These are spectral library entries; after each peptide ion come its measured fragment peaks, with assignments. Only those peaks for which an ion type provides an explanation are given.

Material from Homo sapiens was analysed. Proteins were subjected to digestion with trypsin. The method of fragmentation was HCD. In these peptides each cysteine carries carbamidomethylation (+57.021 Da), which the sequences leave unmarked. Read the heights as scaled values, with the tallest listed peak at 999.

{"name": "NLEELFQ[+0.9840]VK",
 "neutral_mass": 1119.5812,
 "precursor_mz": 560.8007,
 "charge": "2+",
 "ms2": [[120.082, 55, "immonium F"], [129.102, 44, "y1-H2O"], [130.087, 38, "y1-NH3"], [200.141, 999, "a2"], [211.109, 46, "b2-NH3"], [228.136, 294, "b2"], [246.182, 76, "y2"], [259.094, 69, "int(EE)"], [277.121, 85, "int(FQ[+0.9840])"], [340.152, 57, "b3-NH3"], [357.178, 53, "b3"], [372.178, 49, "int(LEE)"], [522.292, 99, "y4"], [635.382, 100, "y5"], [764.425, 313, "y6"], [875.459, 101, "y7-H2O"], [893.468, 704, "y7"]]}
Assignment confidence: near certain, 99%